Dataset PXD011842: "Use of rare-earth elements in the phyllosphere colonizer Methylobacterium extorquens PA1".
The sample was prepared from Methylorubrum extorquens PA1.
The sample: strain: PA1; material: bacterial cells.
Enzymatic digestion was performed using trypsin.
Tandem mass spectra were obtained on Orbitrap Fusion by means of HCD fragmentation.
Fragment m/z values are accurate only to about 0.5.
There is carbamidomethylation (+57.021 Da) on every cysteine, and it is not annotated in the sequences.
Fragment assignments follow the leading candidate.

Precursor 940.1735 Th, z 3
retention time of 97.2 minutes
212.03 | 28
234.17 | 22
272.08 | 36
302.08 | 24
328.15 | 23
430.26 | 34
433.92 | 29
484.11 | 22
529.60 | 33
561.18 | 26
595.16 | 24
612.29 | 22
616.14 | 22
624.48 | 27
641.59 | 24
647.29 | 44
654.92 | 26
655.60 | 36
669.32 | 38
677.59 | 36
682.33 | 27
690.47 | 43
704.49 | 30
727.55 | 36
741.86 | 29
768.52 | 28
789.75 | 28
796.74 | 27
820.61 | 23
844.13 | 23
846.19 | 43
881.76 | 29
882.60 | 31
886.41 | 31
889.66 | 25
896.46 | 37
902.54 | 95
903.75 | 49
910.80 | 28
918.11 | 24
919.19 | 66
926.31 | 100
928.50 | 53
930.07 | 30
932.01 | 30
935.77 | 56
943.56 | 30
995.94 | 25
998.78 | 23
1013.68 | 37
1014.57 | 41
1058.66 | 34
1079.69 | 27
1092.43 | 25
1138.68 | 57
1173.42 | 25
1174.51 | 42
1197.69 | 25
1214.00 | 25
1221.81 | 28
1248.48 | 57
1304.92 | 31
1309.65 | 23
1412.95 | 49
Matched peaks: no ion series assigned
ID: unassigned